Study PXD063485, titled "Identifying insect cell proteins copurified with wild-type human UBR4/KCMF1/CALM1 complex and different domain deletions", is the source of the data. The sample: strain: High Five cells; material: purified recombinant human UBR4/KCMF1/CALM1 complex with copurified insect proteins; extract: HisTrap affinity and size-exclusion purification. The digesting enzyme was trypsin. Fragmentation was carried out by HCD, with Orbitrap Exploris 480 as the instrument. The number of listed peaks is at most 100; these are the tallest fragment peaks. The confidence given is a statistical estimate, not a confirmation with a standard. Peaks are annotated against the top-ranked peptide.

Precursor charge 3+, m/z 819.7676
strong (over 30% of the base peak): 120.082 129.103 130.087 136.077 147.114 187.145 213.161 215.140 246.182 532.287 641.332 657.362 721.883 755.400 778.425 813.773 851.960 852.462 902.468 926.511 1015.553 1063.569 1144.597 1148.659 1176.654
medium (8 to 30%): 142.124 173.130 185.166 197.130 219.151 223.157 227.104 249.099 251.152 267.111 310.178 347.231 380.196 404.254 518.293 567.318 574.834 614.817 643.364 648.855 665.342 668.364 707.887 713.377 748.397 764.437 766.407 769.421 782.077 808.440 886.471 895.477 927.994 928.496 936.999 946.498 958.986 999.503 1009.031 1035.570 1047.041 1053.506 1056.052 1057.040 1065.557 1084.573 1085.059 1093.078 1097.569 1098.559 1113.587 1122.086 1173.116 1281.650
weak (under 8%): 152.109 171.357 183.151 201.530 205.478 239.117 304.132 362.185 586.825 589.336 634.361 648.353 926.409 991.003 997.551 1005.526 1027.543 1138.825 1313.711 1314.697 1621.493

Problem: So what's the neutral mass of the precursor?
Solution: With 1.00728 as the proton mass, (m/z − 1.00728) × 3 = 2456.281 Da.

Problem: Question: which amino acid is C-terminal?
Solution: Lysine [K].

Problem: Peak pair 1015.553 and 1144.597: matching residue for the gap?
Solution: The spacing of 129.044 matches glutamate (E), whose residue mass is 129.043.

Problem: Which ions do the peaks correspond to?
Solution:
147.114 → y1 +K
246.182 → y2 +V
347.231 → y3 +T
404.254 → y4 +G
567.318 → y5 +Y
668.364 → y6 +T
755.400 → y7 +S
902.468 → y8 +F
1015.553 → y9 +I
1144.597 → y10 +E
1281.650 → y11 +H
641.332 → y11^2+
766.407 → y13^2+ +HI
958.986 → y16^2+ +NRD
1065.557 → y18^2+ +NV
1122.086 → y19^2+ +L
748.397 → y19^3+
782.077 → y20^3+ +T
215.140 → b2 +LT
926.511 → b8
1063.569 → b9 +H
532.287 → b9^2+
1176.654 → b10 +I
1313.711 → b11 +H
657.362 → b11^2+
721.883 → b12^2+ +E
778.425 → b13^2+ +I
851.960 → b14^2+ +F
895.477 → b15^2+ +S
1027.543 → b17^2+ +TY
1056.052 → b18^2+ +G
129.103 → y1-H2O
130.087 → y1-NH3
997.551 → y9-H2O
1057.040 → y18-NH3^2+
1113.587 → y19-NH3^2+
197.130 → b2-H2O
648.353 → b11-H2O^2+
648.855 → b11-NH3^2+
713.377 → b12-NH3^2+
769.421 → b13-H2O^2+
886.471 → b15-H2O^2+
936.999 → b16-H2O^2+
1047.041 → b18-H2O^2+
1097.569 → b19-H2O^2+
187.145 → a2
1035.570 → a9
1148.659 → a10
813.773 → precursor-H2O^3+
223.157 → int. HI-CO
239.117 → int. HE-CO
249.099 → int. HE-H2O
251.152 → int. HI
267.111 → int. HE
362.185 → int. IHE-H2O
380.196 → int. IHE
120.082 → imm. F
136.077 → imm. Y
852.462 → b14^2+ iso1

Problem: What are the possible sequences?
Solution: LTLNVNRDHIHEIFSTYGTVK
Confidence: firm, 99%